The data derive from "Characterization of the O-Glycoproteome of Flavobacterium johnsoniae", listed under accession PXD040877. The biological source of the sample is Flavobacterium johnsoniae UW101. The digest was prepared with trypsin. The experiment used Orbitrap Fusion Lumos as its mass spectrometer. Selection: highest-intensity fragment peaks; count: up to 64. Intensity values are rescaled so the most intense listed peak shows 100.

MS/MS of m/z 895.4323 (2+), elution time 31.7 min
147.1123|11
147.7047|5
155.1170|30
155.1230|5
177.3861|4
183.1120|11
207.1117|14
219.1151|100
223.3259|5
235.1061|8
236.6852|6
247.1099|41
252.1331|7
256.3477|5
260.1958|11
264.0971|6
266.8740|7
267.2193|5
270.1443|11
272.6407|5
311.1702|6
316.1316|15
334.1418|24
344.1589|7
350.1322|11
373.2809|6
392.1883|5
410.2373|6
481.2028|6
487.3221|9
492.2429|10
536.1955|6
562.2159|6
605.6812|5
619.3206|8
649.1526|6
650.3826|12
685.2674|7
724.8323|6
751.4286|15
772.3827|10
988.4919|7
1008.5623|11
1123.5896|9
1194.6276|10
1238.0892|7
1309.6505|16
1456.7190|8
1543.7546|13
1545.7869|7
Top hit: M(ox)VSFDADEKTYNLIK, probability 99%
Molecular formula: C79H124N18O27S | Precursor error: -5.8 ppm | Share of listed intensity explained: 69% | From protein: DNA-directed RNA polymerase subunit beta (rpoB, A5FIJ3) | Taxon: Flavobacterium johnsoniae
Fragment assignments: {"147.1123": "y1", "183.1120": "b2-CH4SO", "207.1117": "int. SF-CO", "219.1151": "a2", "235.1061": "int. SF", "247.1099": "b2", "260.1958": "y2", "270.1443": "b3-CH4SO", "316.1316": "b3-H2O", "334.1418": "b3", "350.1322": "int. SFD", "373.2809": "y3", "481.2028": "b4", "487.3221": "y4", "492.2429": "int. TYNL", "650.3826": "y5", "751.4286": "y6", "772.3827": "y13++", "1008.5623": "y8", "1123.5896": "y9", "1194.6276": "y10", "1309.6505": "y11", "1456.7190": "y12", "1543.7546": "y13"}